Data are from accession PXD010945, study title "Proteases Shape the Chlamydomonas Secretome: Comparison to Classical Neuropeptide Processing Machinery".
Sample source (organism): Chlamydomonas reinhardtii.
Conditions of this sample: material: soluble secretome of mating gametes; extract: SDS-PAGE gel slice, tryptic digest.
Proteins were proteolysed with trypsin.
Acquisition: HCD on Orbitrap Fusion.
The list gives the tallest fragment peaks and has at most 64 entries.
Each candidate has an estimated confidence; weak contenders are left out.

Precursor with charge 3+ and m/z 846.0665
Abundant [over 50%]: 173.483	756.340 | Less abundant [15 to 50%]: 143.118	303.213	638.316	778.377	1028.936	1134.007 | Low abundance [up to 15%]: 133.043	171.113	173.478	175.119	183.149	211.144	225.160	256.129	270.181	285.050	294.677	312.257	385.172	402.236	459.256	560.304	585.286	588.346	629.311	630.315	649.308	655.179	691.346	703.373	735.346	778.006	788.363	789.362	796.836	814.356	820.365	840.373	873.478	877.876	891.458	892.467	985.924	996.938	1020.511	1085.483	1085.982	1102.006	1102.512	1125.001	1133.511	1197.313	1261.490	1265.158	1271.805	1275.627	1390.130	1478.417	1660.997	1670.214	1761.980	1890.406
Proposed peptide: GLVPLSNTN[+0.9840]GESWC[+57.0215]M[+15.9949]GLDGLDKR
Confidence in the match: 0.95
Molecular formula: C106H170N30O38S2
Theoretical neutral mass: 2535.1734 Da
Error: +1.7 ppm
Backbone bonds with an ion: 12 of 22
Protein: Fructose-bisphosphate aldolase 1, chloroplastic (ALDCHL, Q42690)
Taxon: Chlamydomonas reinhardtii
Measured neutral mass: 2535.178 Da
Explained peaks:
| m/z | ion |
|---|---|
| 133.043 | immonium C(cam) |
| 143.118 | a2 |
| 171.113 | b2 |
| 175.119 | y1 |
| 270.181 | b3 |
| 294.677 | y5^2+ |
| 303.213 | y2 |
| 588.346 | y5 |
| 703.373 | y6 |
| 756.340 | y20^3+ |
| 788.363 | y14-CH4SO^2+ |
| 789.362 | y21^3+ |
| 820.365 | y14^2+ |
| 873.478 | y8 |
| 877.876 | y15^2+ |
| 996.938 | y18-CH4SO^2+ |
| 1020.511 | y9 |
| 1028.936 | y18^2+ |
| 1085.483 | y19^2+ |
| 1085.982 | y19^2+ isotope |
| 1102.006 | y20-CH4SO^2+ |
| 1102.512 | y20-CH4SO^2+ isotope |
| 1125.001 | y20-H2O^2+ |
| 1134.007 | y20^2+ |